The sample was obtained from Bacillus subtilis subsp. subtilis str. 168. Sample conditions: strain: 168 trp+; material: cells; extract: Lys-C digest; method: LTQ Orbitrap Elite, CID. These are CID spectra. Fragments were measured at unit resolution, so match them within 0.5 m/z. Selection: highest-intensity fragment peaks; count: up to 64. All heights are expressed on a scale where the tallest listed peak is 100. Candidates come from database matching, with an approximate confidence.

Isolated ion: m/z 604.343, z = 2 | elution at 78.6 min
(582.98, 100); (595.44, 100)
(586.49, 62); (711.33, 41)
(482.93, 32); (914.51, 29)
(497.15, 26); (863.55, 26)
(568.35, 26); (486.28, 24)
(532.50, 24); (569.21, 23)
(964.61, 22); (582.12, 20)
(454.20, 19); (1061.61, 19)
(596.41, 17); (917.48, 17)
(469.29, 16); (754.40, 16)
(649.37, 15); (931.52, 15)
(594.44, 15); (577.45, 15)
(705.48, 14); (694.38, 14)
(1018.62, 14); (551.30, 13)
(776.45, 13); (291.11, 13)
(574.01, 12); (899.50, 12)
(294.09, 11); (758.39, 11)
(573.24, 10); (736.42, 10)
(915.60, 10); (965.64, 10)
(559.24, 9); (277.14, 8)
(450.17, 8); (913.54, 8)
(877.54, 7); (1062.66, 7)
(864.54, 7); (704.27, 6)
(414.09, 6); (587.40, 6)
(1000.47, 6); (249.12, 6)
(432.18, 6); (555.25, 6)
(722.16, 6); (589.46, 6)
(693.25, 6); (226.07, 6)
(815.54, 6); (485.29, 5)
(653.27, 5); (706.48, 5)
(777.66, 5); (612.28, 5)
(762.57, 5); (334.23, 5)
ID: [Carbamyl]-TVTSAVRGVFK (confidence 0.85)
Mods: carbamylation on the N-terminus
Calculated mass: 1206.6721 Da
Explained intensity: 36%
Bonds covered: 9 of 10
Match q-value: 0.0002
Protein: GTP cyclohydrolase 1 (folE, P19465)
Position in protein: 163-173
Taxon: Bacillus subtilis
What each peak is:
- b2-H2O, 226.07
- y2, 294.09
- b4-H2O, 414.09
- y4, 450.17
- y9++, 482.93
- b5-H2O, 485.29
- y10++, 532.50
- y5-NH3, 589.46
- precursor-H2O++, 595.44
- y6, 705.48
- y6 isotope, 706.48
- b7, 758.39
- y7, 776.45
- b8, 815.54
- y8, 863.55
- y8 isotope, 864.54
- b9, 914.51
- b9 isotope, 915.60
- y9, 964.61
- y9 isotope, 965.64
- b10, 1061.61
- b10 isotope, 1062.66